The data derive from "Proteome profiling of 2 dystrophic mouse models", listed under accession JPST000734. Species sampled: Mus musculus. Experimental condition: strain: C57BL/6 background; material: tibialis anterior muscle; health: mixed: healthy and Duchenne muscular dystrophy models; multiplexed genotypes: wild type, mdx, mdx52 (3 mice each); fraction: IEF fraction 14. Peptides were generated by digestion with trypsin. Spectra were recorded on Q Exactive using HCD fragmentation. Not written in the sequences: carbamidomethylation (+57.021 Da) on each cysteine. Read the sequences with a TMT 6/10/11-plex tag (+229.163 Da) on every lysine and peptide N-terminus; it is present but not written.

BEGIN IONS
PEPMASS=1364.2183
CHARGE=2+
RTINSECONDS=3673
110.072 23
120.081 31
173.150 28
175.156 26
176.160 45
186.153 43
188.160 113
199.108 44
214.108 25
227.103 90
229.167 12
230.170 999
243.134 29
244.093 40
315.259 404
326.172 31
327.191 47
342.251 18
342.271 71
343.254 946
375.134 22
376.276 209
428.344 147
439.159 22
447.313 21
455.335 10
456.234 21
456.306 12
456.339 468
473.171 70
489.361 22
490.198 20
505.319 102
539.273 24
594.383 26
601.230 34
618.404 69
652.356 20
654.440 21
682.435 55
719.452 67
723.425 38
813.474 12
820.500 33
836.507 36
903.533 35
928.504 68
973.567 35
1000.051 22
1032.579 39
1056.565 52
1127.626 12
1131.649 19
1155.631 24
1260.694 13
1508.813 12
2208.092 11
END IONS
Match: LIPEMDQVFTEVEM(+15.99)TTLEK
Probability: 0.99
Not ruled out: -
Modifications: oxidation on M14; Chemical formula: C115[13C]8H201N23[15N]2O39S2; Theoretical neutral mass: 2726.4164 Da; Error: +2.1 ppm; Cleavages seen: 12 of 18; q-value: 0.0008; Protein: Hypoxia up-regulated protein 1 (Hyou1, Q9JKR6); Position in protein: 841-859; Taxon: Mus musculus; Precursor neutral mass: 2726.422 Da
Explained peaks:
376.276  y1
505.319  y2
618.404  y3
719.452  y4
820.500  y5
343.254  b1
456.339  b2
682.435  b4
813.474  b5
928.504  b6
1056.565  b7
1155.631  b8
903.533  y6-CH4SO
1032.579  y7-CH4SO
1131.649  y8-CH4SO
1260.694  y9-CH4SO
1508.813  y11-CH4SO
2208.092  y17-CH4SO
315.259  a1
428.344  a2
654.440  a4
199.108  internal PE-CO
227.103  internal PE
243.134  internal LE
244.093  internal DQ
375.134  internal MDQ
473.171  internal PEMD
601.230  internal PEMDQ
120.081  imm(F)
230.170  intact tag